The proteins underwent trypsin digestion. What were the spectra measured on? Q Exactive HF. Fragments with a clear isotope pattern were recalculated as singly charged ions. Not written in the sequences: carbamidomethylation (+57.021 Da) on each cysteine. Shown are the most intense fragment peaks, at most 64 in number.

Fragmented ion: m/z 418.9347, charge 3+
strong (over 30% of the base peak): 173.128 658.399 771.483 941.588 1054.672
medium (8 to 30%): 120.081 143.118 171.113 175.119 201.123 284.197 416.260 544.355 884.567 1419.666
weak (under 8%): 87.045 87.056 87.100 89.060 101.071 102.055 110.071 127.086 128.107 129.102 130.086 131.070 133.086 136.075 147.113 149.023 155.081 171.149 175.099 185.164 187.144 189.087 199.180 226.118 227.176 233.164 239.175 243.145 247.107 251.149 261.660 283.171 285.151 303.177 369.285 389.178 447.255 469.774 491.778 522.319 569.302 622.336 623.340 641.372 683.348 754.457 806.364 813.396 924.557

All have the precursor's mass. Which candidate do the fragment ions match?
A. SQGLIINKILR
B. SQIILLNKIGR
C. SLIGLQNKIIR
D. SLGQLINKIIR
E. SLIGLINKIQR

E, which is SLIGLINKIQR.

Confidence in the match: secure, 99%
Annotated peaks: imm. N at 87.056, imm. Q at 101.071, internal IG-CO at 143.118, internal IG at 171.113, a2 at 173.128, y1 at 175.119, internal LI-CO at 199.180, b2 at 201.123, internal LI at 227.176, internal NK at 243.145, internal LIG at 284.197, y2 at 303.177, y3 at 416.260, y4 at 544.355, y5-NH3 at 641.372, y5 at 658.399, y6-NH3 at 754.457, y6 at 771.483, y7 at 884.567, y8-NH3 at 924.557, y8 at 941.588, y9 at 1054.672